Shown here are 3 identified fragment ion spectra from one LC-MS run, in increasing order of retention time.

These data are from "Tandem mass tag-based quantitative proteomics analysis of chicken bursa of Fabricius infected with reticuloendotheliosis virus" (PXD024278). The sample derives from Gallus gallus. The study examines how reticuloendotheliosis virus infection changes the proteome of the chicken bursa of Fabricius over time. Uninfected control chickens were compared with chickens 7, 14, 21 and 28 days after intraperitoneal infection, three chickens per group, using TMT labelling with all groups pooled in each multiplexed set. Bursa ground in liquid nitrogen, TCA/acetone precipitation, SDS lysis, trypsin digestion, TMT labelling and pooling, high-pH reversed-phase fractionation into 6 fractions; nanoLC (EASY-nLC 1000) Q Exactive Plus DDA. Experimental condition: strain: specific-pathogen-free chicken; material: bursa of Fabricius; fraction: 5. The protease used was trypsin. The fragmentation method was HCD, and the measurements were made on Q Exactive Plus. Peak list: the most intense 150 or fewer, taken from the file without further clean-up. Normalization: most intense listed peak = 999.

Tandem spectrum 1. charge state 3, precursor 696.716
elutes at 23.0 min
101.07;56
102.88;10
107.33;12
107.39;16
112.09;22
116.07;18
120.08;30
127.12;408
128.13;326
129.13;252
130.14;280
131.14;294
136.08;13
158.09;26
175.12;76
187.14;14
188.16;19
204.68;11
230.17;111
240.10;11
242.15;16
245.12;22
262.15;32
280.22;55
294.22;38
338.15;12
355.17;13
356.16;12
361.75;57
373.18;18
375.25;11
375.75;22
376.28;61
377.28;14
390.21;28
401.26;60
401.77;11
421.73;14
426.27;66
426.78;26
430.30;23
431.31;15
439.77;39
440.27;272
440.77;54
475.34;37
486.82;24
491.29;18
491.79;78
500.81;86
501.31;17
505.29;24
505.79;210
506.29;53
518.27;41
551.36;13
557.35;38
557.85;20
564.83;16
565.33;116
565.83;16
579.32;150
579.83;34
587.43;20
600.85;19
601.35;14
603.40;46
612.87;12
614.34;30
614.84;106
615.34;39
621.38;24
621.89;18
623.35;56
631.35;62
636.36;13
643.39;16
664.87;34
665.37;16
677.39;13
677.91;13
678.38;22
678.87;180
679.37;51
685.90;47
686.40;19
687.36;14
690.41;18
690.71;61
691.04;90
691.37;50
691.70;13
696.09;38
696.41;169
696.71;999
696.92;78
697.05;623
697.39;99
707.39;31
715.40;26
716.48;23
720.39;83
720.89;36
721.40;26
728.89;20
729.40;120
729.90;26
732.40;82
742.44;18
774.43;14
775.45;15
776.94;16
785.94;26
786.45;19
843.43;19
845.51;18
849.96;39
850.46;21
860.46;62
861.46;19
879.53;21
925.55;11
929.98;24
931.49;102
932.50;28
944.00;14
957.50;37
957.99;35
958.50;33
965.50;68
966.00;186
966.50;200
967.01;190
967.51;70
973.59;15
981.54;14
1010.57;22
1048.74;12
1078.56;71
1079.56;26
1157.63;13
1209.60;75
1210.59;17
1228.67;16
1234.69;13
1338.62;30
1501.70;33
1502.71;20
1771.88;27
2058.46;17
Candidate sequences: {"[+229.1629]-K[+229.1629]YEMFAQTLQQSR": "99%"}
Modifications: a TMT 6/10/11-plex tag on the N-terminus and a TMT 6/10/11-plex tag on K1; Elemental formula: C87[13C]8H152N22[15N]2O26S
Annotation:
* 175.12 = y1 +R
* 262.15 = y2 +S
* 390.21 = y3 +Q
* 518.27 = y4 +Q
* 631.35 = y5 +L
* 732.40 = y6 +T
* 860.46 = y7 +Q
* 931.49 = y8 +A
* 1078.56 = y9 +F
* 1209.60 = y10 +M
* 1501.70 = y12 +YE
* 587.43 = b1 +[+229.1629]-K[+229.1629]
* 294.22 = b1++
* 375.75 = b2++ +Y
* 879.53 = b3 +E
* 440.27 = b3++
* 1010.57 = b4 +M
* 505.79 = b4++
* 1157.63 = b5 +F
* 579.32 = b5++
* 1228.67 = b6 +A
* 614.84 = b6++
* 678.87 = b7++ +Q
* 729.40 = b8++ +T
* 785.94 = b9++ +L
* 849.96 = b10++ +Q
* 158.09 = y1-NH3
* 245.12 = y2-NH3
* 373.18 = y3-NH3
* 843.43 = y7-NH3
* 421.73 = y7-H2O++
* 720.39 = b8-H2O++
* 776.94 = b9-H2O++
* 690.71 = precursor-H2O+++
* 691.04 = precursor-NH3+++
* 696.71 = precursor+++
* 242.15 = int(LQ)
* 101.07 = immonium Q
* 112.09 = immonium R-NH3
* 120.08 = immonium F
* 136.08 = immonium Y
* 230.17 = tag ion
* 127.12 = reporter ion
* 128.13 = reporter ion
* 129.13 = reporter ion
* 130.14 = reporter ion
* 131.14 = reporter ion
* 440.77 = b3++ isotope
* 506.29 = b4++ isotope
* 579.83 = b5++ isotope
* 615.34 = b6++ isotope
* 679.37 = b7++ isotope
* 691.37 = precursor-NH3+++ isotope
* 691.70 = precursor-NH3+++ 2nd isotope
* 697.05 = precursor+++ isotope
* 720.89 = b8-H2O++ isotope
* 721.40 = b8-H2O++ 2nd isotope
* 729.90 = b8++ isotope
* 786.45 = b9++ isotope
* 850.46 = b10++ isotope
* 861.46 = y7 isotope
* 932.50 = y8 isotope
* 1079.56 = y9 isotope
* 1502.71 = y12 isotope

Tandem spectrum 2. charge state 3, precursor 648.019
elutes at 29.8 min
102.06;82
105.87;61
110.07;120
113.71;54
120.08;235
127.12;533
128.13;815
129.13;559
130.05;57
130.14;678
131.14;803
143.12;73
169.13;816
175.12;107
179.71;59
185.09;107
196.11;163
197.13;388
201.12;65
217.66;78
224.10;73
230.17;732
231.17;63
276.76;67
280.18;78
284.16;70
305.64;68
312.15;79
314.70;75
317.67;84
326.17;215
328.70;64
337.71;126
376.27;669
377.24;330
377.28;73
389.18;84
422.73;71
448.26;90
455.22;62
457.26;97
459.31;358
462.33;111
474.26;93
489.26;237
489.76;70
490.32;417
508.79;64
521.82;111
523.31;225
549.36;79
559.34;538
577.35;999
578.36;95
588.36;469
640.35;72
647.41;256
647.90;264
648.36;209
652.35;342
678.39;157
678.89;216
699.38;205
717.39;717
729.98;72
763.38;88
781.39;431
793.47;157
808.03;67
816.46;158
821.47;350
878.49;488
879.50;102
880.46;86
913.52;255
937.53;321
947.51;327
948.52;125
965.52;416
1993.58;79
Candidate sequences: {"[+229.1629]-FISPFGSPVEEM[+15.9949]K[+229.1629]": "99%"}
Modifications: a TMT 6/10/11-plex tag on the N-terminus, oxidation on M12 and a TMT 6/10/11-plex tag on K13; Elemental formula: C84[13C]8H142N16[15N]2O25S; From protein: AT-hook containing transcription factor 1 (AHCTF1, A0A8V0Y5R2)
Annotation:
* 376.27 = y1 +K[+229.1629]
* 523.31 = y2 +M[+15.9949]
* 652.35 = y3 +E
* 781.39 = y4 +E
* 880.46 = y5 +V
* 489.26 = y6++ +P
* 377.24 = b1 +[+229.1629]-F
* 490.32 = b2 +I
* 577.35 = b3 +S
* 821.47 = b5 +PF
* 878.49 = b6 +G
* 965.52 = b7 +S
* 459.31 = y2-CH4SO
* 588.36 = y3-CH4SO
* 317.67 = y3-H2O++
* 717.39 = y4-CH4SO
* 763.38 = y4-H2O
* 913.52 = y6-CH4SO
* 457.26 = y6-CH4SO++
* 559.34 = b3-H2O
* 947.51 = b7-H2O
* 462.33 = a2
* 549.36 = a3
* 937.53 = a7
* 169.13 = int(PV-CO)
* 185.09 = int(SP)
* 197.13 = int(PV)
* 201.12 = int(IS)
* 284.16 = int(SPV)
* 326.17 = int(PVE)
* 389.18 = int(SPFG)
* 102.06 = immonium E
* 120.08 = immonium F
* 230.17 = tag ion
* 127.12 = reporter ion
* 128.13 = reporter ion
* 129.13 = reporter ion
* 130.14 = reporter ion
* 131.14 = reporter ion
* 231.17 = tag ion isotope
* 377.28 = y1 isotope
* 489.76 = y6++ isotope
* 578.36 = b3 isotope
* 879.50 = b6 isotope
* 948.52 = b7-H2O isotope

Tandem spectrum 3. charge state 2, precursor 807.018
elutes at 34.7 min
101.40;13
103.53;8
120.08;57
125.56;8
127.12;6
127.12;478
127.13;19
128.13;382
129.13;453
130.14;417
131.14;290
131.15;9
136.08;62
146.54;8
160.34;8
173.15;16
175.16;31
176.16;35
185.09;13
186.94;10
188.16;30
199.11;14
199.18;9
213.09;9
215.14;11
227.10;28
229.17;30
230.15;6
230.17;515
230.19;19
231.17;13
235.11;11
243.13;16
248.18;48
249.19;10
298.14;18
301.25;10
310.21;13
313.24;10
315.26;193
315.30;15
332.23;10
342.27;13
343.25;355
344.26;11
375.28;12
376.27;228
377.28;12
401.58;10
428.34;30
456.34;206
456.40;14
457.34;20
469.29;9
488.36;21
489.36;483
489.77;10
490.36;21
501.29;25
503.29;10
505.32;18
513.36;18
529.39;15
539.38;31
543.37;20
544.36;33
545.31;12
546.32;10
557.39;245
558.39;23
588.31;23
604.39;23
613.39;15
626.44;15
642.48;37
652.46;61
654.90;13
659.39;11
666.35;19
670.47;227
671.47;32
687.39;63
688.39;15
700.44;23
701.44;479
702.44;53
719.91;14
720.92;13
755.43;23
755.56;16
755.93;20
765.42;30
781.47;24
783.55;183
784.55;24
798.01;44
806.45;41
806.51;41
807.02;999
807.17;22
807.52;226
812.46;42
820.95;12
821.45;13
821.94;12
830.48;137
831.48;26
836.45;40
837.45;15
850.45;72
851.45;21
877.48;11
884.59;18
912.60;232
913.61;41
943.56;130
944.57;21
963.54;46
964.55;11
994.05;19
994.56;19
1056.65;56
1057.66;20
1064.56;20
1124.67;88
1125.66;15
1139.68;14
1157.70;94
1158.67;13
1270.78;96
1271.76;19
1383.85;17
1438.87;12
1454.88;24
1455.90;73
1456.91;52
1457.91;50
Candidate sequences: {"[+229.1629]-ILTLIEPDIK[+229.1629]": "99%"}
Modifications: a TMT 6/10/11-plex tag on the N-terminus and a TMT 6/10/11-plex tag on K10; Elemental formula: C70[13C]8H135N13[15N]2O20; From protein: AHNAK nucleoprotein 2 (AHNAK2, A0A8V0ZIT5)
Annotation:
* 376.27 = y1 +K[+229.1629]
* 489.36 = y2 +I
* 604.39 = y3 +D
* 701.44 = y4 +P
* 830.48 = y5 +E
* 943.56 = y6 +I
* 1056.65 = y7 +L
* 1157.70 = y8 +T
* 1270.78 = y9 +L
* 343.25 = b1 +[+229.1629]-I
* 456.34 = b2 +L
* 557.39 = b3 +T
* 670.47 = b4 +L
* 783.55 = b5 +I
* 912.60 = b6 +E
* 1124.67 = b8 +PD
* 812.46 = y5-H2O
* 1139.68 = y8-H2O
* 539.38 = b3-H2O
* 652.46 = b4-H2O
* 315.26 = a1
* 428.34 = a2
* 529.39 = a3
* 642.48 = a4
* 755.56 = a5
* 884.59 = a6
* 798.01 = precursor-H2O++
* 807.02 = precursor++
* 185.09 = int(PD-CO)
* 199.11 = int(EP-CO)
* 213.09 = int(PD)
* 215.14 = int(LT)
* 227.10 = int(EP)
* 243.13 = int(IE)
* 230.17 = tag ion
* 127.12 = reporter ion
* 127.13 = reporter ion
* 128.13 = reporter ion
* 129.13 = reporter ion
* 130.14 = reporter ion
* 131.14 = reporter ion
* 131.15 = reporter ion
* 231.17 = tag ion isotope
* 344.26 = b1 isotope
* 377.28 = y1 isotope
* 457.34 = b2 isotope
* 490.36 = y2 isotope
* 558.39 = b3 isotope
* 671.47 = b4 isotope
* 702.44 = y4 isotope
* 784.55 = b5 isotope
* 807.52 = precursor++ isotope
* 831.48 = y5 isotope
* 913.61 = b6 isotope
* 944.57 = y6 isotope
* 1057.66 = y7 isotope